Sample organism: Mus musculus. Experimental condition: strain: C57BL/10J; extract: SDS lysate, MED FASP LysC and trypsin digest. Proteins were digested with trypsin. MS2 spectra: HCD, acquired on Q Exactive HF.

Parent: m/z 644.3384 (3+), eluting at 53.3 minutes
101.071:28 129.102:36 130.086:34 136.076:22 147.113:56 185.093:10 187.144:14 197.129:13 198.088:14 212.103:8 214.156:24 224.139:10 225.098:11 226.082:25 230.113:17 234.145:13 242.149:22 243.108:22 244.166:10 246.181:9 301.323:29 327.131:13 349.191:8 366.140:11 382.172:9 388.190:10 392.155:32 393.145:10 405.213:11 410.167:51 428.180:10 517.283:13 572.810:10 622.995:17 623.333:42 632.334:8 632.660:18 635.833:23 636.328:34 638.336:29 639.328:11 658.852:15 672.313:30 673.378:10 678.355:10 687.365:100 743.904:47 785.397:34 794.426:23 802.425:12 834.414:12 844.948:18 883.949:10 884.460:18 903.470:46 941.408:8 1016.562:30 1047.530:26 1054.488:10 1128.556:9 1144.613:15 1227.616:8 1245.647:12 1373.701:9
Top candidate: QNTTLGATQLTERPACVK - 0.99
PTMs: none
Precursor mass error: -0.4 ppm
Cleavages seen: 15 of 17
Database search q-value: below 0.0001
From protein: Phosphatidylinositol 4-kinase alpha (Pi4ka, E9Q3L2)
Position in protein: 1119-1136
Organism: Mus musculus
Precursor neutral mass: 1929.993 Da
Matched peaks: 687.365: y13++, 147.113: y1+, 743.904: y14++, 903.470: y8+, 623.333: y11++, 129.102: y1-H2O+, 130.086: y1-NH3+, 785.397: y7-NH3+, 1016.562: y9+, 638.336: precursor-H2O+++, 101.071: a1+, 226.082: b2-NH3+, 214.156: internal-QL-CO, 794.426: y15++, 242.149: internal-QL, 243.108: b2+, 844.948: y16++, 230.113: internal-TQ, 658.852: y12++, 1144.613: y10+, 517.283: y5+, 327.131: b3-NH3+, 834.414: b16-H2O++, 1245.647: y11+, 802.425: y7+, 225.098: b2-H2O+, 428.180: b4-NH3+, 572.810: y10++, 673.378: y6+, 678.355: y13-H2O++, 883.949: b17-H2O++, 1373.701: y13+, 246.181: y2+, 212.103: internal-TQ-H2O, 349.191: y3+